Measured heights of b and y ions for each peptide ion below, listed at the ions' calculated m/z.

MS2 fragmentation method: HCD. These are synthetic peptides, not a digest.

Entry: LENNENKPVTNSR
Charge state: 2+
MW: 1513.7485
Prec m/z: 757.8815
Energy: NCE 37
add_peak(175.119, 5) "y1"
add_peak(243.134, 11) "b2"
add_peak(262.151, 4) "y2"
add_peak(357.177, 4) "b3"
add_peak(376.194, 6) "y3"
add_peak(471.220, 2) "b4"
add_peak(477.242, 13) "y4"
add_peak(522.775, 1) "y9²⁺"
add_peak(576.310, 6) "y5"
add_peak(579.797, 3) "y10²⁺"
add_peak(600.262, 4) "b5"
add_peak(636.818, 6) "y11²⁺"
add_peak(673.363, 100) "y6"
add_peak(701.339, 4) "y12²⁺"
add_peak(801.458, 13) "y7"
add_peak(915.501, 20) "y8"
add_peak(1044.543, 8) "y9"
add_peak(1158.586, 4) "y10"
add_peak(1272.629, 5) "y11"
add_peak(1401.672, 1) "y12"

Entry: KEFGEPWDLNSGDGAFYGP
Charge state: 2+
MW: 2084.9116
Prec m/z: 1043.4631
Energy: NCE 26
add_peak(116.071, 54) "y1"
add_peak(173.092, 92) "y2"
add_peak(258.145, 7) "b2"
add_peak(336.155, 69) "y3"
add_peak(405.213, 5) "b3"
add_peak(483.224, 25) "y4"
add_peak(591.277, 100) "b5"
add_peak(688.330, 8) "b6"
add_peak(738.326, 6) "b13²⁺"
add_peak(766.836, 26) "b14²⁺"
add_peak(783.331, 10) "y8"
add_peak(802.355, 55) "b15²⁺"
add_peak(870.363, 13) "y9"
add_peak(874.409, 25) "b7"
add_peak(875.889, 49) "b16²⁺"
add_peak(957.421, 38) "b17²⁺"
add_peak(984.406, 7) "y10"
add_peak(985.931, 17) "b18²⁺"
add_peak(989.436, 31) "b8"
add_peak(1102.520, 30) "b9"
add_peak(1216.563, 15) "b10"
add_peak(1495.649, 8) "y14"

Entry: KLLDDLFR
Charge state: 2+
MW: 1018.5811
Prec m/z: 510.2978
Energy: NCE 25
add_peak(175.119, 6) "y1"
add_peak(242.186, 19) "b2"
add_peak(322.187, 3) "y2"
add_peak(355.270, 8) "b3"
add_peak(435.271, 18) "y3"
add_peak(446.250, 1) "y7²⁺"
add_peak(470.297, 15) "b4"
add_peak(550.298, 27) "y4"
add_peak(585.324, 10) "b5"
add_peak(665.325, 28) "y5"
add_peak(698.408, 2) "b6"
add_peak(778.409, 100) "y6"
add_peak(845.477, 4) "b7"
add_peak(891.493, 77) "y7"

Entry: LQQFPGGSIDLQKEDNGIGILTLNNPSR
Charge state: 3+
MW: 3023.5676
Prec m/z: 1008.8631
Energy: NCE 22
add_peak(175.119, 5) "y1"
add_peak(242.150, 55) "b2"
add_peak(359.204, 10) "y3"
add_peak(370.208, 82) "b3"
add_peak(473.247, 5) "y4"
add_peak(517.277, 73) "b4"
add_peak(587.290, 13) "y5"
add_peak(671.351, 6) "b6"
add_peak(700.374, 13) "y6"
add_peak(728.373, 6) "b7"
add_peak(801.421, 26) "y7"
add_peak(828.915, 3) "b15²⁺"
add_peak(870.966, 6) "y16²⁺"
add_peak(914.505, 27) "y8"
add_peak(928.489, 11) "b9"
add_peak(970.989, 13) "b18²⁺"
add_peak(999.500, 4) "b19²⁺"
add_peak(1027.589, 5) "y9"
add_peak(1043.516, 6) "b10"
add_peak(1049.050, 8) "y19²⁺"
add_peak(1056.042, 7) "b20²⁺"
add_peak(1084.611, 34) "y10"
add_peak(1112.584, 5) "b21²⁺"
add_peak(1206.130, 8) "y23²⁺"
add_peak(1254.656, 100) "y24²⁺"
add_peak(1328.190, 20) "y25²⁺"
add_peak(1392.220, 15) "y26²⁺"

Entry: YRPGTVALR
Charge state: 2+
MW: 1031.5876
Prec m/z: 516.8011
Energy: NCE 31
add_peak(175.119, 27) "y1"
add_peak(288.203, 1) "y2"
add_peak(320.172, 30) "b2"
add_peak(337.685, 1) "b6²⁺"
add_peak(357.219, 19) "y7²⁺"
add_peak(359.240, 1) "y3"
add_peak(373.203, 5) "b7²⁺"
add_peak(429.745, 1) "b8²⁺"
add_peak(435.269, 4) "y8²⁺"
add_peak(458.309, 2) "y4"
add_peak(559.356, 2) "y5"
add_peak(575.294, 2) "b5"
add_peak(616.378, 4) "y6"
add_peak(674.362, 6) "b6"
add_peak(713.430, 100) "y7"
add_peak(745.399, 15) "b7"
add_peak(858.483, 15) "b8"

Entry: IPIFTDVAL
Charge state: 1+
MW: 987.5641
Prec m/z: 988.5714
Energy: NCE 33
add_peak(203.139, 4) "y2"
add_peak(211.144, 100) "b2"
add_peak(324.228, 31) "b3"
add_peak(471.297, 26) "b4"
add_peak(572.344, 7) "b5"
add_peak(665.350, 1) "y6"
add_peak(687.371, 68) "b6"
add_peak(786.440, 13) "b7"
add_peak(857.477, 8) "b8"
add_peak(875.487, 5) "y8"

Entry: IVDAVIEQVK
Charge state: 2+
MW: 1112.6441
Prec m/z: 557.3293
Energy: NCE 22
add_peak(147.113, 4) "y1"
add_peak(213.160, 60) "b2"
add_peak(246.181, 2) "y2"
add_peak(328.187, 15) "b3"
add_peak(358.221, 1) "y6²⁺"
add_peak(374.240, 3) "y3"
add_peak(393.740, 1) "y7²⁺"
add_peak(399.224, 19) "b4"
add_peak(451.253, 1) "y8²⁺"
add_peak(498.292, 14) "b5"
add_peak(500.787, 3) "y9²⁺"
add_peak(503.282, 11) "y4"
add_peak(611.376, 3) "b6"
add_peak(616.366, 32) "y5"
add_peak(715.435, 18) "y6"
add_peak(740.419, 1) "b7"
add_peak(786.472, 11) "y7"
add_peak(868.477, 1) "b8"
add_peak(901.499, 100) "y8"
add_peak(967.546, 2) "b9"
add_peak(1000.567, 9) "y9"

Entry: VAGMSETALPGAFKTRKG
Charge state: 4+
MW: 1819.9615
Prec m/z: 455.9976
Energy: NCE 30
add_peak(171.113, 6) "b2"
add_peak(197.131, 3) "y5³⁺"
add_peak(204.134, 1) "y2"
add_peak(228.134, 6) "b3"
add_peak(321.191, 8) "y9³⁺"
add_peak(359.175, 2) "b4"
add_peak(360.235, 1) "y3"
add_peak(368.727, 1) "y6²⁺"
add_peak(404.245, 4) "y7²⁺"
add_peak(432.756, 10) "y8²⁺"
add_peak(446.207, 1) "b5"
add_peak(461.283, 6) "y4"
add_peak(481.283, 100) "y9²⁺"
add_peak(537.825, 19) "y10²⁺"
add_peak(573.343, 12) "y11²⁺"
add_peak(575.249, 2) "b6"
add_peak(589.378, 6) "y5"
add_peak(623.867, 9) "y12²⁺"
add_peak(676.297, 1) "b7"
add_peak(688.388, 2) "y13²⁺"
add_peak(731.904, 3) "y14²⁺"
add_peak(736.446, 5) "y6"
add_peak(747.334, 2) "b8"
add_peak(797.424, 1) "y15²⁺"
add_peak(807.484, 3) "y7"
add_peak(864.505, 5) "y8"
add_peak(961.558, 11) "y9"